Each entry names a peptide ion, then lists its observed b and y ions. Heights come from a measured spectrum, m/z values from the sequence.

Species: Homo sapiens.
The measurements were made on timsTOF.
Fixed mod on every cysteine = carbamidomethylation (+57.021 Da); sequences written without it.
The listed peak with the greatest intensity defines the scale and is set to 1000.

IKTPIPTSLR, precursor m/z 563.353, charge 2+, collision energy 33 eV
1012.615[279] y(9)
884.520[162] y(8)
783.472[682] y(7)
573.336[1000] y(5)
343.234[351] b(3)

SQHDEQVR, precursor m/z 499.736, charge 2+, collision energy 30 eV
783.374[1000] y(6)
646.315[926] y(5)
597.226[511] b(5)
531.289[941] y(4)
468.184[378] b(4)
402.246[496] y(3)
353.157[622] b(3)
216.098[511] b(2)

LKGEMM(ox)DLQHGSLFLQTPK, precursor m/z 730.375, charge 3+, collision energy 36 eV
1199.555[295] b(10)
1127.621[90] y(10)
1062.496[771] b(9)
990.562[959] y(9)
974.469[738] y(17)++
973.479[418] b(17)++
934.437[295] b(8)
933.540[508] y(8)
881.437[590] y(15)++
846.508[394] y(7)
821.353[565] b(7)
733.424[402] y(6)
728.850[492] b(13)++
706.326[188] b(6)
628.792[492] b(11)++
600.281[533] b(10)++
586.356[1000] y(5)
564.314[820] y(10)++
559.291[680] b(5)
473.272[672] y(4)
428.250[303] b(4)
345.213[795] y(3)
244.166[623] y(2)
242.186[549] b(2)

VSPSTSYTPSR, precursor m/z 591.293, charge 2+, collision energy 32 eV
1082.511[230] y(10)
1007.468[368] b(10)
995.479[379] y(9)
898.427[236] y(8)
811.394[1000] y(7)
710.347[178] y(6)
623.315[328] y(5)
460.251[604] y(4)
359.204[494] y(3)